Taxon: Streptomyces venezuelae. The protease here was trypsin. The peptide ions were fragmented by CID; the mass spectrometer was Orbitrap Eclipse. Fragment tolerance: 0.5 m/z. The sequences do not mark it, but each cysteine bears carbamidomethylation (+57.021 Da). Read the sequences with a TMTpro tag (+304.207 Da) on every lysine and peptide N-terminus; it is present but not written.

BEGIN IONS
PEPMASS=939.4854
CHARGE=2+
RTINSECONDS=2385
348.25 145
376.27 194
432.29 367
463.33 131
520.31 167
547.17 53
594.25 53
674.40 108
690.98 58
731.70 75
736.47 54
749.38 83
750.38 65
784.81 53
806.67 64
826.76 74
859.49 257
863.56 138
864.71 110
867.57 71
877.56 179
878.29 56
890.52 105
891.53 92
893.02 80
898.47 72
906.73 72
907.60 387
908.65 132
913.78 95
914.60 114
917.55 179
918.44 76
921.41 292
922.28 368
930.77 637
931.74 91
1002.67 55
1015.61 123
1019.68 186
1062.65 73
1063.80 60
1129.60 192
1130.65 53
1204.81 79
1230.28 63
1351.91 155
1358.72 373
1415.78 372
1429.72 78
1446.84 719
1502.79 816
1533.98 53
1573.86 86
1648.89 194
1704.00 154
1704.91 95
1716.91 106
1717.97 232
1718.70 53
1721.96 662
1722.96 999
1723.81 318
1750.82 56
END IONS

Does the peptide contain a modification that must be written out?
No, none to report.

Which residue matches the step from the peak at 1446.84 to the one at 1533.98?
The interval measures 87.14 and matches serine (S), residue mass 87.03.

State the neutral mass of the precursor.
1876.956 Da, the result of (m/z minus 1.00728) times 2.

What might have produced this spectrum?
ASGPGGQGVNTTDSAVR (high)

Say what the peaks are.
* 348.25 = a1+
* 376.27 = b1+
* 432.29 = y4+
* 463.33 = b2+
* 520.31 = b3+
* 674.40 = b5+
* 749.38 = y7+
* 859.49 = b7+
* 863.56 = y8+
* 898.47 = b8-H2O+
* 930.77 = parent-H2O++
* 1002.67 = y10-NH3+
* 1015.61 = b9+
* 1019.68 = y10+
* 1129.60 = b10+ or y11-H2O+
* 1204.81 = y12+
* 1358.72 = y14+
* 1415.78 = y15+
* 1429.72 = b13-NH3+
* 1446.84 = b13+
* 1502.79 = y16+
* 1533.98 = b14+
* 1704.00 = b16+
* 1704.91 = b16+ iso1

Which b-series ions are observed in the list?
b1, b2, b3, b5, b7, b9, b13, b14 and b16.

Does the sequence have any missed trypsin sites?
None present.